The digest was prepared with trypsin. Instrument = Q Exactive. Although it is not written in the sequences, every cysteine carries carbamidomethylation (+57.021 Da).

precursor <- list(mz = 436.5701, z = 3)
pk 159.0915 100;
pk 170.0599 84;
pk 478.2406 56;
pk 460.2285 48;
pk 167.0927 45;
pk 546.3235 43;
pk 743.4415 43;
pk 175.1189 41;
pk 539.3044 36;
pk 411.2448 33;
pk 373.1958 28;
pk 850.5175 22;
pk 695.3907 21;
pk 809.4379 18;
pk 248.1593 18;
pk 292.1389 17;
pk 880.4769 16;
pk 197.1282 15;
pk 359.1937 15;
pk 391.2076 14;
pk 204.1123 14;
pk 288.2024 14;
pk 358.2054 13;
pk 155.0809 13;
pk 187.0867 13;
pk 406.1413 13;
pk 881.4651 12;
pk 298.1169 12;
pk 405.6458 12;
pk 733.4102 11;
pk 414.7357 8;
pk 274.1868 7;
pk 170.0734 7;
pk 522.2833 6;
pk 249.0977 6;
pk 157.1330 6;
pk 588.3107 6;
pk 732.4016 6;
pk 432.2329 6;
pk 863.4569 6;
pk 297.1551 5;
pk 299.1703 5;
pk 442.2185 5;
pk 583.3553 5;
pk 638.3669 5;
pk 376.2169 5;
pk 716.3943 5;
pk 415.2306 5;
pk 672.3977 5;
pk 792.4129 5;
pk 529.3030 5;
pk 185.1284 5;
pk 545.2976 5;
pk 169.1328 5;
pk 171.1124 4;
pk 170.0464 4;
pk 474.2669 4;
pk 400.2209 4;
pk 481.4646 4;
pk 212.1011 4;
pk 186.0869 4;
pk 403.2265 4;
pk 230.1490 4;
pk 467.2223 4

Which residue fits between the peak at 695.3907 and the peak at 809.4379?
The difference is 114.0472, which corresponds to asparagine (N), residue mass 114.0429.

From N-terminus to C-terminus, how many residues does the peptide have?
The peptide is 11 residues long.

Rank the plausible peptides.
{"WQIANGVQHVR": "99%"}

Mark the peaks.
immonium W 159.0915 | y1 175.1189 | y2 274.1868 | b2-NH3 298.1169 | internal IAN 299.1703 | y3 411.2448 | y8-NH3(2+) 432.2329 | y4-NH3 522.2833 | y4 539.3044 | y5 638.3669 | y6 695.3907 | y7-NH3 792.4129 | y7 809.4379 | y8-NH3 863.4569 | y8 880.4769